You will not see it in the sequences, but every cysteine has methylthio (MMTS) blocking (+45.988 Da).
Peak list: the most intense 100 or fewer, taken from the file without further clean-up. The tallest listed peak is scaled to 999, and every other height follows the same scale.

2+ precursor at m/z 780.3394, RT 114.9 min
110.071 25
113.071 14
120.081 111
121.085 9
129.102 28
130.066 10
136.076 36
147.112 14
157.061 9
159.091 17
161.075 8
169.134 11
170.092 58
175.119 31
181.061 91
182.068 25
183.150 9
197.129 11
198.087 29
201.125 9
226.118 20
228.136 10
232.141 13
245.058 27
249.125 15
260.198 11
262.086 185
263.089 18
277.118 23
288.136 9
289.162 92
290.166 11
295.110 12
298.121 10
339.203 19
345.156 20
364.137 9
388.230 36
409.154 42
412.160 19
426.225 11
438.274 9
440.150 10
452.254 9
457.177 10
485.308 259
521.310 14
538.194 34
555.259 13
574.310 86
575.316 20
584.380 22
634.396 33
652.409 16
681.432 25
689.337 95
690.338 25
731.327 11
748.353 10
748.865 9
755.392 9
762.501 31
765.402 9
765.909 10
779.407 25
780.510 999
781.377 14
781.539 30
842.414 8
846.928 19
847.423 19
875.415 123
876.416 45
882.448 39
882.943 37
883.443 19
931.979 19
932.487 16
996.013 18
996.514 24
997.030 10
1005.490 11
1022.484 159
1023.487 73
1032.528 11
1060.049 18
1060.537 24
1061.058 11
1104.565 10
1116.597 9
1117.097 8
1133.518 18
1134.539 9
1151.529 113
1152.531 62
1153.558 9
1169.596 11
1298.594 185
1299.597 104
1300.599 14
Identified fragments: 175.119 y1 +R, 232.141 y2 +G, 289.162 y3 +G, 388.230 y4 +V, 574.310 y5 +W, 689.337 y6 +D, 875.415 y7 +W, 1022.484 y8 +F, 1151.529 y9 +E, 1298.594 y10 +F, 262.086 b2 +NM[Oxidation], 409.154 b3 +F, 538.194 b4 +E, 1133.518 y9-H2O, 198.087 b2-CH4SO, 245.058 b2-NH3, 345.156 b3-CH4SO, 249.125 FE-CO internal, 277.118 FE internal, 295.110 M[Oxidation]F internal, 120.081 immonium F, 159.091 immonium W, 121.085 immonium F isotope, 263.089 b2 isotope, 290.166 y3 isotope, 575.316 y5 isotope, 690.338 y6 isotope, 876.416 y7 isotope, 1023.487 y8 isotope, 1152.531 y9 isotope, 1299.597 y10 isotope, 1300.599 y10 2nd isotope
Proposed sequence: NM[Oxidation]FEFWDWVGGR
Probability correct: 99%
Monoisotopic mass: 1558.6663 Da; Precursor mass error: -1.3 ppm; Bonds covered: 10 of 11; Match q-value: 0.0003; Species: Rattus norvegicus; Stretches of unproven order: N1-M2

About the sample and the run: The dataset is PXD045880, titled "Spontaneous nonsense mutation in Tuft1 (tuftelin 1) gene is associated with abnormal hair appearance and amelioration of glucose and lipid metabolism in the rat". Sample from Rattus norvegicus. Sample details: strain: BXH6 recombinant inbred; material: liver; genotype: Tuft1 nonsense mutant. The protein sample was treated with trypsin for digestion. Acquired on Orbitrap Exploris 480 with HCD.